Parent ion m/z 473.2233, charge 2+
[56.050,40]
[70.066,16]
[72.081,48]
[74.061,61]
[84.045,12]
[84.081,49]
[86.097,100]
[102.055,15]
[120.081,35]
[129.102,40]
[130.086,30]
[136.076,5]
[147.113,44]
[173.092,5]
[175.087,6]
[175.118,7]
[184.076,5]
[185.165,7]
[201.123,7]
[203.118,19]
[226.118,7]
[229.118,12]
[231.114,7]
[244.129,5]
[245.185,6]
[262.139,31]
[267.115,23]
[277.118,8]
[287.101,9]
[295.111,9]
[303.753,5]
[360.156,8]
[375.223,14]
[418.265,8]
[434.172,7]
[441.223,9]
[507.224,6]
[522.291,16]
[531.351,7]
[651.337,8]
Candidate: M(ox)FEFLDK
Reliability: 99%
Mods: oxidation on M1; Elemental formula: C44H64N8O13S; Calculated monoisotopic mass: 944.4314 Da; Precursor error: +0.7 ppm; Bonds covered: 5 of 6; Source protein: Large ribosomal subunit protein uL5 (rplE, A0A3F3HBK9); Protein positions: 97-103; Species: Fructobacillus tropaeoli; Measured neutral mass: 944.432 Da; Order taken from the database: M1-F2
Marked peaks:
[56.050,40] [unassigned]
[70.066,16] [unassigned]
[72.081,48] [unassigned]
[74.061,61] [unassigned]
[84.045,12] [Imm-E-H2O]
[84.081,49] [Imm-K-NH3]
[86.097,100] [Imm-L/I]
[102.055,15] [Imm-E]
[120.081,35] [Imm-F]
[129.102,40] [y1-H2O]
[130.086,30] [y1-NH3]
[136.076,5] [unassigned]
[147.113,44] [y1]
[173.092,5] [unassigned]
[175.087,6] [unassigned]
[175.118,7] [unassigned]
[184.076,5] [unassigned]
[185.165,7] [unassigned]
[201.123,7] [internal LD-CO]
[203.118,19] [unassigned]
[226.118,7] [unassigned]
[229.118,12] [internal LD]
[231.114,7] [b2-CH4SO]
[244.129,5] [y2-H2O]
[245.185,6] [unassigned]
[262.139,31] [y2]
[267.115,23] [a2]
[277.118,8] [internal FE]
[287.101,9] [unassigned]
[295.111,9] [b2]
[303.753,5] [unassigned]
[360.156,8] [b3-CH4SO]
[375.223,14] [y3]
[418.265,8] [unassigned]
[434.172,7] [unassigned]
[441.223,9] [p-CH4SO++]
[507.224,6] [b4-CH4SO]
[522.291,16] [y4]
[531.351,7] [unassigned]
[651.337,8] [y5]

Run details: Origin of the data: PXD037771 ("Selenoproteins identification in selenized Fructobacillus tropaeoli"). Sampled organism(s): Fructobacillus tropaeoli. The sample: strain: CRL 2034; material: cell-free extract; medium: MRSf; time: 24 h growth; extract: size-exclusion chromatography selenium peak fraction, trypsin digest. Digestion: trypsin. Mass spectrometer Q Exactive HF, fragmentation HCD.